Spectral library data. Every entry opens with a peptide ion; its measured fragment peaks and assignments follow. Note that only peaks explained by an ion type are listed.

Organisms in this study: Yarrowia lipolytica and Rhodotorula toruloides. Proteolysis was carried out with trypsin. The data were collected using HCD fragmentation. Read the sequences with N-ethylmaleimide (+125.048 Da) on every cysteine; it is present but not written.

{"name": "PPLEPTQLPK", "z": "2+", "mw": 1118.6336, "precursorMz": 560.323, "mass_to_charge": [129.102, 130.086, 147.112, 167.117, 183.149, 195.112, 211.144, 215.139, 226.155, 243.133, 244.165, 308.196, 327.166, 340.186, 342.208, 357.249, 409.244, 437.239, 440.250, 485.309, 502.792, 511.797, 537.301, 551.315, 586.354, 617.328, 635.339, 665.392, 666.349, 683.407, 735.404, 745.387, 746.372, 763.397, 794.438, 812.448, 848.484, 858.467, 859.456, 876.480, 925.531, 1022.583], "ab": [9, 2, 8, 3, 14, 4, 12, 1, 18, 2, 100, 6, 6, 14, 2, 8, 4, 37, 8, 1, 2, 94, 2, 5, 2, 4, 5, 1, 3, 47, 1, 3, 2, 33, 5, 25, 22, 4, 5, 75, 25, 41], "annotation": ["y1-H2O", "y1-NH3", "y1", "a2", "int(PL-CO)", "b2", "int(PL)", "int(LE-CO)", "y2-H2O", "int(LE)", "y2", "b3", "int(PTQ)", "int(PLE)", "y6²⁺", "y3", "a4", "b4", "int(PTQL)", "y4", "y9-H2O²⁺", "y9²⁺", "int(PTQLP)", "p-H2O²⁺", "y5", "b6-H2O", "b6", "y6-H2O", "int(PLEPTQ)", "y6", "a7", "b7-H2O", "b7-NH3", "b7", "y7-H2O", "y7", "a8", "b8-H2O", "b8-NH3", "b8", "y8", "y9"]}
Conf.: 0.99